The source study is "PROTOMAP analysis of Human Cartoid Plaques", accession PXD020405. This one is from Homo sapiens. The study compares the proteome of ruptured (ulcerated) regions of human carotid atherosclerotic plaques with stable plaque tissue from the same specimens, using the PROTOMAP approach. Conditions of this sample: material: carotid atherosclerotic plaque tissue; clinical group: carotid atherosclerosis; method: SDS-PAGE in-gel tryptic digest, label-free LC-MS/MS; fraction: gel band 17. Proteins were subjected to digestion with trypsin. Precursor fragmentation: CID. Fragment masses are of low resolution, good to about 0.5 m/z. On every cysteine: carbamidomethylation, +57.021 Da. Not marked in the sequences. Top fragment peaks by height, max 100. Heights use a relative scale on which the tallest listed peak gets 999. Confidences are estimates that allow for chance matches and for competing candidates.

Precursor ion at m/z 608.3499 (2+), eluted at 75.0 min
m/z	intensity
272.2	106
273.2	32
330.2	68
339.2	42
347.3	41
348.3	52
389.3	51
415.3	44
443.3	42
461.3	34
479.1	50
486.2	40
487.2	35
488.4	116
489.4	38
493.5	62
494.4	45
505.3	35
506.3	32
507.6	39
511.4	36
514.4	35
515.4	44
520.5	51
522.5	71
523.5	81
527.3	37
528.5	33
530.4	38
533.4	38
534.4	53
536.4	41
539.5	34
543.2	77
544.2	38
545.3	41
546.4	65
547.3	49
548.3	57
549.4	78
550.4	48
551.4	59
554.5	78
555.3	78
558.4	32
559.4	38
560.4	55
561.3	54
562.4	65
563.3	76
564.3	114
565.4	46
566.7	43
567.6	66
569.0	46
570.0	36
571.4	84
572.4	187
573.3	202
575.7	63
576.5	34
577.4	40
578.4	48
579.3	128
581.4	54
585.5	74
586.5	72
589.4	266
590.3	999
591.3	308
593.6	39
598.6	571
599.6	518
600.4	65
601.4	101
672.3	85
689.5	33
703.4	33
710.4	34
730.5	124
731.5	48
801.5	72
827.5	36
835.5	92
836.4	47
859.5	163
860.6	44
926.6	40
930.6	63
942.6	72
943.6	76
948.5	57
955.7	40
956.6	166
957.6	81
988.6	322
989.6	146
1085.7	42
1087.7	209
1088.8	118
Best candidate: KVEEEIVTLR (0.99)
Elemental formula: C53H94N14O18
Error: -1.5 ppm
Cleavages seen: 7 of 9
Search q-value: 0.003
Organism: Homo sapiens
Peptide ends: one end was not made by the enzyme
Residues the ladder does not order: T8-R10
Peak labels:
- 339.2: b3-H2O
- 389.3: y3
- 486.2: b4
- 488.4: y4
- 489.4: y4 isotope
- 601.4: y5
- 710.4: b6-H2O
- 730.5: y6
- 731.5: y6 isotope
- 827.5: b7
- 859.5: y7
- 860.6: y7 isotope
- 988.6: y8
- 989.6: y8 isotope
- 1087.7: y9
- 1088.8: y9 isotope